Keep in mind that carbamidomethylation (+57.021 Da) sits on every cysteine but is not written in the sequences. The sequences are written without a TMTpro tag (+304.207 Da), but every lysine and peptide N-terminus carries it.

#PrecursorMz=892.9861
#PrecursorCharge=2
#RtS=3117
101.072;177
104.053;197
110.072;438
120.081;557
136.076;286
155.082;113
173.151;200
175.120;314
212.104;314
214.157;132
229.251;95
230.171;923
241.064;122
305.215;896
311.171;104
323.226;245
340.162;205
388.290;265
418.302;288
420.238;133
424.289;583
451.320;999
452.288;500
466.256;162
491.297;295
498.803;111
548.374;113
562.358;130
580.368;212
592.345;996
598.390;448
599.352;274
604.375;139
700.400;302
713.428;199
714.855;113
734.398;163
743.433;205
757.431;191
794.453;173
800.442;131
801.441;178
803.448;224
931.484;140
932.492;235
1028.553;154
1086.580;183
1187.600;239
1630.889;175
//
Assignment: FFTGPMSDFK (0.99)
Formula: C72[13C]14H127N13[15N]4O21S | Calculated monoisotopic mass: 1783.9464 Da | Share of listed intensity explained: 41% | Bond coverage: 9 of 9 | Precursor neutral mass: 1783.958 Da
Identified fragments: 104.053 [immonium M]; 120.081 [immonium F]; 305.215 [whole tag]; 424.289 [a1]; 451.320 [y1]; 452.288 [b1]; 466.256 [y5^2+]; 598.390 [y2]; 599.352 [b2]; 700.400 [b3]; 713.428 [y3]; 757.431 [b4]; 800.442 [y4]; 931.484 [y5]; 1028.553 [y6]

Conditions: Origin (species): Mus musculus. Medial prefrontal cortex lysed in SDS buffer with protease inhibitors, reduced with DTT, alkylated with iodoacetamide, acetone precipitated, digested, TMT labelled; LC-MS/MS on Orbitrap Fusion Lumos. Conditions of this sample: material: medial prefrontal cortex. Digestion: trypsin. Run on Orbitrap Fusion Lumos.